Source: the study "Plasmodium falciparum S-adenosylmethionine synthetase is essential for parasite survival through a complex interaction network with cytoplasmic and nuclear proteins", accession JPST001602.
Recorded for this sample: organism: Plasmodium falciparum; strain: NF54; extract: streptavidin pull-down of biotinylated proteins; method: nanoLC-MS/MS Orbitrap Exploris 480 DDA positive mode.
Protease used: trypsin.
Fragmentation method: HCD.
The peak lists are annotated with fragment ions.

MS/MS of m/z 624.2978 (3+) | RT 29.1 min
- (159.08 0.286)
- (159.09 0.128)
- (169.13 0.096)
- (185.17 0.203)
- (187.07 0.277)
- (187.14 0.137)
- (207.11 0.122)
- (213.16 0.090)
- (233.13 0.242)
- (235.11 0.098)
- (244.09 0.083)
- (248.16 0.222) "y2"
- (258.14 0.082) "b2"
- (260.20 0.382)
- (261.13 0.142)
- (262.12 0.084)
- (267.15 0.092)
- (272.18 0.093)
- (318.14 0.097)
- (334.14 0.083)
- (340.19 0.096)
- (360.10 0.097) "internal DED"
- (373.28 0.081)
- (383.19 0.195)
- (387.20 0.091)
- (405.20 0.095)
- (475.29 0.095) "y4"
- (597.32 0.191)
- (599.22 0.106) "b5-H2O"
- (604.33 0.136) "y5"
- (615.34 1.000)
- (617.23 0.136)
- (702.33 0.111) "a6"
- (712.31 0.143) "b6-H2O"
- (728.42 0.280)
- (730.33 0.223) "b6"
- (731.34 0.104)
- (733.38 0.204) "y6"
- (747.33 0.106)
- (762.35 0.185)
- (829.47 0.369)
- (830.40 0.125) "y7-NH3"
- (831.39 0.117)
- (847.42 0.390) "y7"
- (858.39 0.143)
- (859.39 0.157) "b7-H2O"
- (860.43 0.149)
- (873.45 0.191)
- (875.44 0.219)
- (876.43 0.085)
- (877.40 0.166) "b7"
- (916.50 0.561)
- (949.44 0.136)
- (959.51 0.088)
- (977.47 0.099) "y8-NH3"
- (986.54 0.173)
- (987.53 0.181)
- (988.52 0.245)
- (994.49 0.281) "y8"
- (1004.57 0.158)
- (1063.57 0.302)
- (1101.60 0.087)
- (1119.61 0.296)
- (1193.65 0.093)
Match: EKDEDLFFNEENITK
Match confidence: very high
Runners-up: none
Cleavages seen: 8 of 14
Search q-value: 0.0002
Neutral mass: 1869.872 Da